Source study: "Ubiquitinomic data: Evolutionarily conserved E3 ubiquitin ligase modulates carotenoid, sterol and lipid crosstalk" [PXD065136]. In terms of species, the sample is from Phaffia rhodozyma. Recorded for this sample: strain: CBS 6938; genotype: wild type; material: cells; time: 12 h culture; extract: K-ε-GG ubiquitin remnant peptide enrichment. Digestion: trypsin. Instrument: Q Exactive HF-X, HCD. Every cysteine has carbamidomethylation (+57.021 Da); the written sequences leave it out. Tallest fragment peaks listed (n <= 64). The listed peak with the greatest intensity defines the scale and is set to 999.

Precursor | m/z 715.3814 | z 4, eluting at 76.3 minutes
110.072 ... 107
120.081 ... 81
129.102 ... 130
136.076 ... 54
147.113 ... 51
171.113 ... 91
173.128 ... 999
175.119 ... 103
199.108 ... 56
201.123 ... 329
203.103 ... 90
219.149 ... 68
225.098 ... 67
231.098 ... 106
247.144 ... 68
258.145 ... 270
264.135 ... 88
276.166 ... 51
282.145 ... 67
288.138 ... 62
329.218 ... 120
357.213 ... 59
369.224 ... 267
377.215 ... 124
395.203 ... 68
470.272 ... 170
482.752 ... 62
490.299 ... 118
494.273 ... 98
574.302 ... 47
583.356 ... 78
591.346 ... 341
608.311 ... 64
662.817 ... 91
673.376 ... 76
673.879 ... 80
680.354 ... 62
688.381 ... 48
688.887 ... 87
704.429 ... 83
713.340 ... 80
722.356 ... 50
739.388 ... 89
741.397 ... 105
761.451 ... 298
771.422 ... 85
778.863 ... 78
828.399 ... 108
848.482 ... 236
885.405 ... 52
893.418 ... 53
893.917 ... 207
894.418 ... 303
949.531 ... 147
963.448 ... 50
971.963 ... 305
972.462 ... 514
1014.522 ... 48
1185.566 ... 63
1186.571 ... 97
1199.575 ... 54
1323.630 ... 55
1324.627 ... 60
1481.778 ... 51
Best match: HSGLVNNK[GG]TVFVAPTTETSGLTLTTR
Confidence: 99%
Alternatives: none
Modified residues: a diglycine remnant of ubiquitin on K8; Formula: C123H204N36O42; Calculated mass: 2857.4934 Da; Mass error: +1.1 ppm; Matched intensity: 28%; Backbone bonds with an ion: 16 of 25; Protein: 60S ribosomal protein L28 (A0A0F7SGH5); Position in protein: 42-67; Neutral mass: 2857.496 Da
Marked peaks: 591.346 (y5), 761.451 (y7), 848.482 (y8), 949.531 (y9), 377.215 (y3), 490.299 (y4), 110.072 (immonium H), 741.397 (b13++), 175.119 (y1), 494.273 (b5), 704.429 (y6), 120.081 (immonium F), 395.203 (b4), 225.098 (b2), 608.311 (b6), 680.354 (y13-H2O++), 482.752 (b8++), 276.166 (y2), 1481.778 (b13), 722.356 (b7)
Probable second peptide in the scan: SIGVMVMTHGDNQGMITPPR/3 at m/z 714.35, with 201.123 (b2), 258.145 (b3), 357.213 (b4), 369.224 (y3), 470.272 (y4), 583.356 (y5), 771.422 (y7), 1185.566 (y11)